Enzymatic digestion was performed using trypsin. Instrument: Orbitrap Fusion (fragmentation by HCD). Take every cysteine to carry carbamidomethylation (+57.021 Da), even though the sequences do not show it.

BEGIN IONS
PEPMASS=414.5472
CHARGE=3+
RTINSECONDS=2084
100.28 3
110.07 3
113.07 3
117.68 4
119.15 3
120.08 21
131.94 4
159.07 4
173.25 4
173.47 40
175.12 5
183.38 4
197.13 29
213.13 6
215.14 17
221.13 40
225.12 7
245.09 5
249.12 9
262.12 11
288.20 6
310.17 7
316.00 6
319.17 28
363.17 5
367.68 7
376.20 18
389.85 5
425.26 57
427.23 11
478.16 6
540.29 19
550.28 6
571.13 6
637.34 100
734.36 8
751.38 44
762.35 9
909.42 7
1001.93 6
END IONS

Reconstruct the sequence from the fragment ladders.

With a charge of 3+, the precursor at m/z 414.5472 amounts to 1240.620 Da as a neutral molecule.

y ladder, read from the C-terminal end, beginning with water plus a proton (19.018):
y1 175.12: +156.10 = R
y2 288.20: +113.08 = L/I
y3 425.26: +137.06 = H
y4 540.29: +115.03 = D
y5 637.34: +97.05 = P
y6 751.38: +114.04 = N
How far from the last y ion to MH+? 490.25 = a stretch that the mass alone does not identify

So far the sequence reads [490.25 Da]NPDHLR, with masses in place of the unread parts. L = Leu or Ile.

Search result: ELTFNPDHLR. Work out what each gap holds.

490.25 Da is ELTF, whose residues add up to 490.243.
Calculated mass 1240.620 Da; observed 1240.620 Da.

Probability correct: 99%
Identified fragments: 637.34: y5, 425.26: y3, 751.38: y6, 221.13: internal TF-CO, 319.17: y5 2+, 120.08: immonium F, 540.29: y4, 376.20: y6 2+, 215.14: a2, 262.12: internal FN, 249.12: internal TF, 734.36: y6-NH3, 367.68: y6-NH3 2+, 310.17: y5-H2O 2+, 225.12: b2-H2O, 288.20: y2, 213.13: y3 2+, 363.17: internal TFN, 175.12: y1, 110.07: immonium H